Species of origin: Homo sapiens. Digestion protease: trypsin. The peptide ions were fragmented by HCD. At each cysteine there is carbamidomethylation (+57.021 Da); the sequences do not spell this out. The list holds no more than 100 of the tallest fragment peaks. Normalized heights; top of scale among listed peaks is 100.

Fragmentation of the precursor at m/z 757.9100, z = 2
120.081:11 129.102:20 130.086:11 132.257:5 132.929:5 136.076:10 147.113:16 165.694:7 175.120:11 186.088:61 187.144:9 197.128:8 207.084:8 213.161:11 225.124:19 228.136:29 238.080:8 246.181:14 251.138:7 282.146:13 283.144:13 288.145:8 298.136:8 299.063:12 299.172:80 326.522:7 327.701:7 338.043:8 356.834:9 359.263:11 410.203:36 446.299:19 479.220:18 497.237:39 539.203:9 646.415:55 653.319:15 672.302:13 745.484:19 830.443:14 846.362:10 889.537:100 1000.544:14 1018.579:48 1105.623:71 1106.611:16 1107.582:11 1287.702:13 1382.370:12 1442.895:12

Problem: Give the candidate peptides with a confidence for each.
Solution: [-17.0265]-QLGQSEGSVSLSLVK
How sure: secure
Lower-ranked matches: none found

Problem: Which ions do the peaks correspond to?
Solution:
147.113  y1
246.181  y2
359.263  y3
446.299  y4
646.415  y6
745.484  y7
889.537  y9
1018.579  y10
225.124  b2
282.146  b3
410.203  b4
497.237  b5
129.102  y1-H2O
130.086  y1-NH3
197.128  a2
186.088  int(GQ)
213.161  int(LV)
299.172  int(LGQ)